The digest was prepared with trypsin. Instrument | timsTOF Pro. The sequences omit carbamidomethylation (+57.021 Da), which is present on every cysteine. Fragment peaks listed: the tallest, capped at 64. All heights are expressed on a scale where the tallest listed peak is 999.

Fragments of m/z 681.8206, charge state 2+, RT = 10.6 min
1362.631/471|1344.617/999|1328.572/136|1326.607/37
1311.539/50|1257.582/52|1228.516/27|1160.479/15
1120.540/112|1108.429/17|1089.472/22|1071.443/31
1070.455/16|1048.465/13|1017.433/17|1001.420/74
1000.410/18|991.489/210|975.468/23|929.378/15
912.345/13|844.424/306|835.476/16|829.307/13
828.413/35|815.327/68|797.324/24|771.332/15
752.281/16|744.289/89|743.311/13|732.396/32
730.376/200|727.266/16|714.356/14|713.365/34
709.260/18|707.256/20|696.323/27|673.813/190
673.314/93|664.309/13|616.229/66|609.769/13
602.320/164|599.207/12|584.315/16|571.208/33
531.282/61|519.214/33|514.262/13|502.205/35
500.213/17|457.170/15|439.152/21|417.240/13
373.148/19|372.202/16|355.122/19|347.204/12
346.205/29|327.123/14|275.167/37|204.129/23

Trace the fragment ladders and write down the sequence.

Precursor: m/z 681.8206; charge: 2+; neutral mass: 1361.627 Da.

y ladder, starting at 19.018 for water plus a proton, read from the C-terminus:
y2 204.129: +185.111 = a mass that would fit G + K
y3 275.167: +71.038 = A
y4 346.205: +71.038 = A
y5 417.240: +71.035 = A
y6 531.282: +114.042 = N
y7 602.320: +71.038 = A
y8 730.376: +128.056 = Q
y9 844.424: +114.048 = N
y10 991.489: +147.065 = F
y11 1120.540: +129.051 = E
Going from the last y ion to the whole peptide (MH+): 242.09 = a mass that would fit N + Q

The b ladder begins at 1.007 (a proton) and is read from the N-terminus:
b? 519.214: +518.207 = residues left unassigned
b? 1017.433: +498.219 = residues left unassigned

Sequence with mass gaps: <242.09>EFNQANAAA<185.111>.

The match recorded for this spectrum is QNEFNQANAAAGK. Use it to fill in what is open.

242.09 Da is QN, whose residues add up to 242.102.
185.111 Da is GK, whose residues add up to 185.116.
Peptide mass: 1361.632 Da (calculated).

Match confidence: 0.99
Explained peaks:
y2 204.13
y3 275.17
y4 346.21
y5 417.24
y6 531.28
y7 602.32
y8 730.38
y9 844.42
y10 991.49
y11 1120.54
b4 519.21
b9 1017.43
y6-NH3 514.26
y8-NH3 713.37
b3-NH3 355.12
b5-NH3 616.23
b6-H2O 743.31
b6-NH3 744.29
b7-NH3 815.33
b8-NH3 929.38
b9-NH3 1000.41
b10-H2O 1070.46
b10-NH3 1071.44
precursor-NH3 2+ 673.31
precursor 1362.63